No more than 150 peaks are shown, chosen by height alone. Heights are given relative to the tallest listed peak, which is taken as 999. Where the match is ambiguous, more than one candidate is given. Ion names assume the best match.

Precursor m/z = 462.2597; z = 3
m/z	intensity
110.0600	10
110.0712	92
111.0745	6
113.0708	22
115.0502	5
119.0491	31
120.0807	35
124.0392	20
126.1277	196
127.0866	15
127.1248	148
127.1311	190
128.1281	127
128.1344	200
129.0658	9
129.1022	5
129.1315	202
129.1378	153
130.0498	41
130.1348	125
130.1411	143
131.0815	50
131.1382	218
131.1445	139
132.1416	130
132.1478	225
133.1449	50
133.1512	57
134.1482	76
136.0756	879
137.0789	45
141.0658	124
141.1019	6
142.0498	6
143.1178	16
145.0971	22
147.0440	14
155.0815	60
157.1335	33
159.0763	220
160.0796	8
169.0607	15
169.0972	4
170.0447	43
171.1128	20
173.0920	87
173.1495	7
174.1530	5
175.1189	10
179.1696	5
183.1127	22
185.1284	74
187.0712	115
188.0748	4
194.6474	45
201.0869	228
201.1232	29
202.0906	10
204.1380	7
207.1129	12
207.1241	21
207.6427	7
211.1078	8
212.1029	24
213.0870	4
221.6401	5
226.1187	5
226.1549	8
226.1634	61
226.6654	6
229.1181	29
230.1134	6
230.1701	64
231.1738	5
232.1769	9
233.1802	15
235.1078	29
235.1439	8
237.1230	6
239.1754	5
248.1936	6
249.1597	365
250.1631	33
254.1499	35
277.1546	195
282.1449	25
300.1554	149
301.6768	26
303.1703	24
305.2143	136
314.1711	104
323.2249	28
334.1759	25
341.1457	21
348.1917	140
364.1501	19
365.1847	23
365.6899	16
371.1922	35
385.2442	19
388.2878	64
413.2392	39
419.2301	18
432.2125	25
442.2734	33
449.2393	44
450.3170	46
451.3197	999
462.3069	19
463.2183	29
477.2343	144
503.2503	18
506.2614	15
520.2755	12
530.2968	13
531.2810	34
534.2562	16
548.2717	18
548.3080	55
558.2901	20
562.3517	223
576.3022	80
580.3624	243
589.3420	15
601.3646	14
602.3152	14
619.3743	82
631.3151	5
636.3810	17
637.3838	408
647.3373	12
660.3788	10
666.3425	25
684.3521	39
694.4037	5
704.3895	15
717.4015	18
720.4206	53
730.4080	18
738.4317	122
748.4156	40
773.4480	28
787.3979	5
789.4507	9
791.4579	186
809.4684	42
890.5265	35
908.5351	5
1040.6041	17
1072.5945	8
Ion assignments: 451.32 y1 +K[TMTpro], 226.16 y1++, 580.36 y2 +E, 637.38 y3 +G, 738.43 y4 +T, 809.47 y5 +A, 908.54 y6 +V, 277.15 b2 +YL, 348.19 b3 +A, 477.23 b4 +E, 576.30 b5 +V, 647.34 b6 +A, 562.35 y2-H2O, 619.37 y3-H2O, 720.42 y4-H2O, 791.46 y5-H2O, 890.53 y6-H2O, 558.29 b5-H2O, 787.40 b8-H2O, 249.16 a2, 449.24 a4, 548.31 a5, 131.08 int(TG-CO), 141.07 int(TG-H2O), 143.12 int(VA-CO), 145.10 int(AT-CO), 155.08 int(AT-H2O), 157.13 int(LA-CO), 159.08 int(TG), 169.06 int(GE-H2O), 171.11 int(VA), 173.09 int(AT), 185.13 int(LA), 187.07 int(GE), 201.09 int(AE), 201.12 int(EV-CO), 211.11 int(EV-H2O), 212.10 int(ATG-H2O), 229.12 int(EV), 230.11 int(ATG), 282.14 int(AEV-H2O), 300.16 int(AEV), 314.17 int(LAE), 371.19 int(AEVA), 413.24 int(LAEV), 136.08 Y immonium, 305.21 whole tag, 126.13 reporter ion, 127.12 reporter ion, 127.13 reporter ion, 128.13 reporter ion, 128.13 reporter ion, 129.13 reporter ion, 129.14 reporter ion, 130.13 reporter ion, 130.14 reporter ion, 131.14 reporter ion, 131.14 reporter ion, 132.14 reporter ion, 132.15 reporter ion, 133.14 reporter ion, 133.15 reporter ion, 134.15 reporter ion, 137.08 Y immonium isotope, 160.08 int(TG) isotope, 188.07 int(GE) isotope, 202.09 int(AE) isotope, 226.67 y1++ isotope, 250.16 a2 isotope
Putative peptide: YLAEVATGEK[TMTpro]
P(correct): 99%
Other candidates: none close
Calculated monoisotopic mass: 1383.7570 Da
Mass error: +0.2 ppm
Explained intensity: 84%
Cleavages seen: 8 of 9
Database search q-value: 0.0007
Measured neutral mass: 1383.757 Da
Order taken from the database: Y1-L2

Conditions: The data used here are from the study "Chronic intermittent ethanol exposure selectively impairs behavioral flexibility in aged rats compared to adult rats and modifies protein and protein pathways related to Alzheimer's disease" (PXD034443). The sample analysed here came from Rattus norvegicus. The sample: material: hippocampus; time: young adult (8 weeks old at start); tmt mix: ethanol gavage and water gavage rats; fraction: 15. Proteins were digested with trypsin. Tandem mass spectra were obtained on Q Exactive HF.